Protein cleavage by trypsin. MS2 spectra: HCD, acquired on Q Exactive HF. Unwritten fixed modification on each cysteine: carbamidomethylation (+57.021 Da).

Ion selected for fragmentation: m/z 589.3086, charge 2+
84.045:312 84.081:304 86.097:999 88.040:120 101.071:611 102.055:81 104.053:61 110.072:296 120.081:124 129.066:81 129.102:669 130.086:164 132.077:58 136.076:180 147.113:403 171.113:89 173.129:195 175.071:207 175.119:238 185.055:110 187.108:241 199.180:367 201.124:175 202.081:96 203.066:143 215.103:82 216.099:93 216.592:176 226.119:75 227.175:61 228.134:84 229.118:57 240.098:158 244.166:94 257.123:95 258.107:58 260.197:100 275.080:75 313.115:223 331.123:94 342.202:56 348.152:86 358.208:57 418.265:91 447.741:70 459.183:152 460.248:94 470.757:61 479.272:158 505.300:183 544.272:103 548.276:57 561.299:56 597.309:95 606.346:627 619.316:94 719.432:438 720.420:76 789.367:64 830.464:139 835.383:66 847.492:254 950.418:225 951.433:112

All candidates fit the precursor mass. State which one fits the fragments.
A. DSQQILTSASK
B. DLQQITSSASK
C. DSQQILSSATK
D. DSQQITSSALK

DSQQITSSALK, option D.

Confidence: near certain
What each peak is: Imm-L/I (86.097); y1-H2O (129.102); y6 (606.346); Imm-Q (101.071); y7 (719.432); y1 (147.113); Imm-Q-NH3 (84.045); Imm-K-NH3 (84.081); y8 (847.492); b3-H2O (313.115); a2 (175.071); y5 (505.300); y1-NH3 (130.086); y9-H2O²⁺ (479.272); b4 (459.183); b2 (203.066); y8-NH3 (830.464); a1 (88.040); b2-H2O (185.055); y2 (260.197); QQ internal (257.123); b3 (331.123); SQ internal (216.099); y4 (418.265)